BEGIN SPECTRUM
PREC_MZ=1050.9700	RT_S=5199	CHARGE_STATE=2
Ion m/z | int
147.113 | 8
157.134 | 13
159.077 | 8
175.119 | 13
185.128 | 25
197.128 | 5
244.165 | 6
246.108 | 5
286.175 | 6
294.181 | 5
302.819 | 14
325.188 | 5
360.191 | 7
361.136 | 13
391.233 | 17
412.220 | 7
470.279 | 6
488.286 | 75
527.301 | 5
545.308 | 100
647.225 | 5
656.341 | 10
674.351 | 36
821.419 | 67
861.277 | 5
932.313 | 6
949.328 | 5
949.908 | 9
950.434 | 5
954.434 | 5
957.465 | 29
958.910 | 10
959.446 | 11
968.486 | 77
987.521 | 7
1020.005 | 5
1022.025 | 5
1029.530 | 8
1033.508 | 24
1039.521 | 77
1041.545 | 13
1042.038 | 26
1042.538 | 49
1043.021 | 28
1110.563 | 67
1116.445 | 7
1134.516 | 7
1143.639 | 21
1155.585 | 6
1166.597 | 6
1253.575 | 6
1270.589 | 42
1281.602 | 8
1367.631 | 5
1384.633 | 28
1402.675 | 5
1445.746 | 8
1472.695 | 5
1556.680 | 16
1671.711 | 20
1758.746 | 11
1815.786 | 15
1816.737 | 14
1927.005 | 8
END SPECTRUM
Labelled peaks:
147.11: y1
294.18: y2
391.23: y3
488.29: y4
545.31: y5
674.35: y6
821.42: y7
968.49: y8
1039.52: y9
1110.56: y10
1270.59: y11
1384.63: y12
1556.68: y13
1671.71: y14
1758.75: y15
958.91: y17++
185.13: b2
286.18: b3
470.28: y4-H2O
656.34: y6-H2O
1253.58: y11-NH3
949.91: y17-H2O++
325.19: b4-H2O
412.22: b5-H2O
157.13: a2
159.08: int. TG
246.11: int. TGS
361.14: int. TGSD
Proposed sequence: LATGSDD(cam)NC(cam)AAFFEGPPFK
P(correct): 0.85
Other contenders: another sequence or form 0.15
Calculated monoisotopic mass: 2099.9259 Da | Error: -0.2 ppm | Matched intensity: 66% | Species: Mus musculus | Observed mass: 2099.925 Da | Residues whose order the peaks leave open: L1-A2

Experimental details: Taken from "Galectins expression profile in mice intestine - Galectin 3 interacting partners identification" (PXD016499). Sample from Mus musculus. Sample conditions: strain: C57BL/6; material: jejunum enterocytes. Proteolysis: trypsin. The technique used to fragment the peptides was HCD.